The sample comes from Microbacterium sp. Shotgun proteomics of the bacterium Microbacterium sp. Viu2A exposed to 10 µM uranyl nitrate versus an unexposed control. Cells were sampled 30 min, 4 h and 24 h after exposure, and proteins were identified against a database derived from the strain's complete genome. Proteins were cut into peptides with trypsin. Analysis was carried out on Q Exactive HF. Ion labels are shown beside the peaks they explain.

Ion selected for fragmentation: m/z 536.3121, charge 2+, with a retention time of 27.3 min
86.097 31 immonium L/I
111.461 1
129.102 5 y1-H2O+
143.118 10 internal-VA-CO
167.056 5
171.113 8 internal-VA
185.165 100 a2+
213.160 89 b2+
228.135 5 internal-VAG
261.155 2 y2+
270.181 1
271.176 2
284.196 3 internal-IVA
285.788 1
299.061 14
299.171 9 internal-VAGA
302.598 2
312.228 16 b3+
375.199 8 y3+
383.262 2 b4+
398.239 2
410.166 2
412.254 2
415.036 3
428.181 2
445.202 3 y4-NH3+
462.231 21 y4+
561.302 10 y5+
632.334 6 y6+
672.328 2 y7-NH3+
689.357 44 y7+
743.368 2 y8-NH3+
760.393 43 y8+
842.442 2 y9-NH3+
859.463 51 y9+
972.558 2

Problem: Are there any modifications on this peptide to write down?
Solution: None to report.

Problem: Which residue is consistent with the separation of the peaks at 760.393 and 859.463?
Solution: Peak-to-peak difference 99.070; matches valine (V), residue mass 99.068.

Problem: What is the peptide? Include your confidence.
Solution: VIVAGAVSNNK 99%